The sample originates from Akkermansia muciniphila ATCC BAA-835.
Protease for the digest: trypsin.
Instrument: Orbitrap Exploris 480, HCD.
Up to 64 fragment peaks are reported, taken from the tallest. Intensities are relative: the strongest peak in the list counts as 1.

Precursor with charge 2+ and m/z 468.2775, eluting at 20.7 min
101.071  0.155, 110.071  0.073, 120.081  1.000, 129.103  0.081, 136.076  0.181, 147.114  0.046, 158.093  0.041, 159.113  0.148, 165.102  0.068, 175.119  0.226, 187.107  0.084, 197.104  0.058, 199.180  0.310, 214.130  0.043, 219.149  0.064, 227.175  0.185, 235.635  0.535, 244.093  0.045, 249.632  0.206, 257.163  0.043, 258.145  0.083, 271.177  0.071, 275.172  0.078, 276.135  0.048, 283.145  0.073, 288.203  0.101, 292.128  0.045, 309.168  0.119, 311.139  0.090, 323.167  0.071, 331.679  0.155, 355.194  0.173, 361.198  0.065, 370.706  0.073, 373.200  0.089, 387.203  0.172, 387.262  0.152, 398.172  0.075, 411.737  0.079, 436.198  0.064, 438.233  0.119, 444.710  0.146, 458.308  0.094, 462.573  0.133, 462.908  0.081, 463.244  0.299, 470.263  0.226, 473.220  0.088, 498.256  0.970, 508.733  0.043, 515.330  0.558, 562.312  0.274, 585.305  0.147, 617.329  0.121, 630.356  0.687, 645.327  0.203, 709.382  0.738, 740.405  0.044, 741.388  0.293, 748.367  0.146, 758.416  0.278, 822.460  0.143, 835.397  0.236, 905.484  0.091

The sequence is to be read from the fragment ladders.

Precursor neutral mass is 934.540 Da (m/z 468.2775, charge state 2+).

The y series goes from the C-terminus, and its starting value is water plus a proton (19.018):
y1 175.119: +156.101 = R
y ion 463.244: +288.125 = a gap (residues unknown)
y ion 562.312: +99.068 = V
y ion 709.382: +147.070 = F
y ion 822.460: +113.078 = L/I
Step from the last y ion to MH+: 113.09 = L/I

Combined: LLFV[288.125]R. These steps give only the mass of each gap. Any L could be I.

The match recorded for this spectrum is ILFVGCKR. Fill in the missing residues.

Gap 288.125 -> GCK (288.126)
Calculated mass 934.542 Da; observed 934.540 Da.

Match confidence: 0.99
Ion assignments: 120.081 (imm F); 158.093 (y1-NH3); 175.119 (y1); 199.180 (a2); 227.175 (b2); 355.194 (y6^2+); 411.737 (y7^2+); 463.244 (y4); 562.312 (y5); 709.382 (y6); 822.460 (y7)
Likely interfering peptide: GRFHFQDGAVLR (3+), giving 214.130 (b2); 288.203 (y2); 361.198 (b3); 458.308 (y4); 498.256 (b4); 515.330 (y5); 630.356 (y6); 645.327 (b5); 758.416 (y7); 905.484 (y8)